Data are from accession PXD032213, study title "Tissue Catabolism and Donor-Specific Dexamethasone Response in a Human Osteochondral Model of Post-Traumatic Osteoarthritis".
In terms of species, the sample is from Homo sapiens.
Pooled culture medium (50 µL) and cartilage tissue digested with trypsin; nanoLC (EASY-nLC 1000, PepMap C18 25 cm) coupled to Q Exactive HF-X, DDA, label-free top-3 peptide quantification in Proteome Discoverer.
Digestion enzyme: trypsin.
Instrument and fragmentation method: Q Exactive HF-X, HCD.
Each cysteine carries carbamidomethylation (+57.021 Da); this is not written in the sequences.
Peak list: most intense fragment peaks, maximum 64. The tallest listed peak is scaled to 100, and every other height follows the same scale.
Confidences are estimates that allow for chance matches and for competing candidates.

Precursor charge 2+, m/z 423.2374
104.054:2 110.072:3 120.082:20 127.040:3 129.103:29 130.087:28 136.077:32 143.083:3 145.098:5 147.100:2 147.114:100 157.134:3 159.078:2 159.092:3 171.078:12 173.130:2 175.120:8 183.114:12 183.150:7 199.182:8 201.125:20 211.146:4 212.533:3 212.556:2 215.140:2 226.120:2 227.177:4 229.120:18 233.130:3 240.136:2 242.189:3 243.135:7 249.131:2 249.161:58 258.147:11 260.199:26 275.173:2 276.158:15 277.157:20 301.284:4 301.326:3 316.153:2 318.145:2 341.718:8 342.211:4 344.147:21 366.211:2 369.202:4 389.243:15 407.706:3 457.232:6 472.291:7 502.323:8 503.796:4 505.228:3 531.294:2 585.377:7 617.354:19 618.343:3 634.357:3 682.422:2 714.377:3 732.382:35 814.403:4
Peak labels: 147.114 -> y1, 276.158 -> y2, 389.243 -> y3, 502.323 -> y4, 617.354 -> y5, 732.382 -> y6, 229.120 -> b2, 344.147 -> b3, 457.232 -> b4, 129.103 -> y1-H2O, 130.087 -> y1-NH3, 258.147 -> y2-H2O, 714.377 -> y6-H2O, 201.125 -> a2, 316.153 -> a3, 199.182 -> int IL-CO, 215.140 -> int LE-CO, 227.177 -> int IL, 243.135 -> int LE
Proposed peptides:
  LDDILEK (0.99)
Modified residues: none | Elemental formula: C37H64N8O14 | Mass error: +7.1 ppm | Bonds covered: 6 of 6 | Residues the ladder does not order: none